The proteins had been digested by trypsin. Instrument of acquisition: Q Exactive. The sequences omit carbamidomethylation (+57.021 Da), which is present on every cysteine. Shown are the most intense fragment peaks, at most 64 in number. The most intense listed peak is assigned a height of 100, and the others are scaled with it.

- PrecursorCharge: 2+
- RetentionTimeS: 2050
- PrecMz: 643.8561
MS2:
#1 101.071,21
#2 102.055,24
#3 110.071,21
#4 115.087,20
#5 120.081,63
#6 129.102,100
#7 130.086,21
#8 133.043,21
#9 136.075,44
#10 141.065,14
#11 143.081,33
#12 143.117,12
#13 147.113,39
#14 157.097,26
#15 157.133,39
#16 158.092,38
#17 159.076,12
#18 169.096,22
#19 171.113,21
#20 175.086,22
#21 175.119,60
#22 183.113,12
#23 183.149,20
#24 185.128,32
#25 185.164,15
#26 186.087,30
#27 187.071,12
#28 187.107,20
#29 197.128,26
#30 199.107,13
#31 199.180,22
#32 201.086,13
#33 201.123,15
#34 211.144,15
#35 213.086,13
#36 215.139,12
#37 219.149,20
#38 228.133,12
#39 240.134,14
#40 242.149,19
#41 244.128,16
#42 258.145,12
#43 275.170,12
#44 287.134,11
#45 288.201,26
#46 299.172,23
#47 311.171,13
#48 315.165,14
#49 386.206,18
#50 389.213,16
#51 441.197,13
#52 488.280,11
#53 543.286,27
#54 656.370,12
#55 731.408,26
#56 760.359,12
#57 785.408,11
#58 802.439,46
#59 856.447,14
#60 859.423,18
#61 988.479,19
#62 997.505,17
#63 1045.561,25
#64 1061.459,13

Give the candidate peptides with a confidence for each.
AAVSGVASGVVNGAK
Estimated probability: 0.99
Lower-ranked matches: -

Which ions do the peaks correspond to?
147.113 y1, 275.170 y3, 389.213 y4, 488.280 y5, 731.408 y8, 802.439 y9, 1045.561 y12, 143.081 b2, 242.149 b3, 386.206 b5, 129.102 y1-H2O, 130.086 y1-NH3, 201.123 y2-NH3, 258.145 y3-NH3, 785.408 y9-NH3, 311.171 b4-H2O, 115.087 a2, 228.133 GVA internal, 244.128 VSG internal, 315.165 AVSG internal

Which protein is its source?
Thioredoxin domain-containing protein (PANT1444_LOCUS6108, A0A7S0EAR3), residues 239 to 253.